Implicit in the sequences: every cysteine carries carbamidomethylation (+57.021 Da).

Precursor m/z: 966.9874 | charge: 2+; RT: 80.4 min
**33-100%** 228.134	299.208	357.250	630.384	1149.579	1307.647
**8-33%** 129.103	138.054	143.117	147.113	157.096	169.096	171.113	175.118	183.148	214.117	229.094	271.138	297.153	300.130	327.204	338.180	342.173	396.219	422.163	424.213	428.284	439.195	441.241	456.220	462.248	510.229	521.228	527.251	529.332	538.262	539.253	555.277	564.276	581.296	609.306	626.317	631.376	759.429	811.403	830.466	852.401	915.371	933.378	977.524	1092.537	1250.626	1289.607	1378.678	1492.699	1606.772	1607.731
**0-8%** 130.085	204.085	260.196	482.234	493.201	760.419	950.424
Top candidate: VAGVNNAGTGDFAETTAPIK, 99%
Modified residues: none | Calculated monoisotopic mass: 1931.9589 Da | Error: +0.7 ppm | Share of listed intensity explained: 72% | Bonds covered: 18 of 19 | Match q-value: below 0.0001 | Residues the ladder does not order: V1-A2
Fragment ions: 129.103: y1-H2O, 130.085: y1-NH3, 143.117: a2, 147.113: y1, 157.096: GV internal, 169.096: AP internal, 171.113: b2, 214.117: VN internal, 228.134: b3, 229.094: NN internal, 260.196: y2, 271.138: GVN internal, 299.208: a4, 300.130: NNA internal, 327.204: b4, 357.250: y3, 424.213: b5-NH3, 428.284: y4, 441.241: b5, 529.332: y5, 538.262: b6-NH3, 609.306: b7-NH3, 626.317: b7, 630.384: y6, 759.429: y7, 830.466: y8, 977.524: y9, 1092.537: y10, 1149.579: y11, 1250.626: y12, 1307.647: y13, 1378.678: y14, 1492.699: y15, 1606.772: y16

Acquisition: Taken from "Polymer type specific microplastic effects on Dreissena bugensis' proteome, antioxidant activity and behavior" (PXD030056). This one is from Dreissena rostriformis bugensis. The protease used was trypsin. Acquisition instrument: Q Exactive HF-X.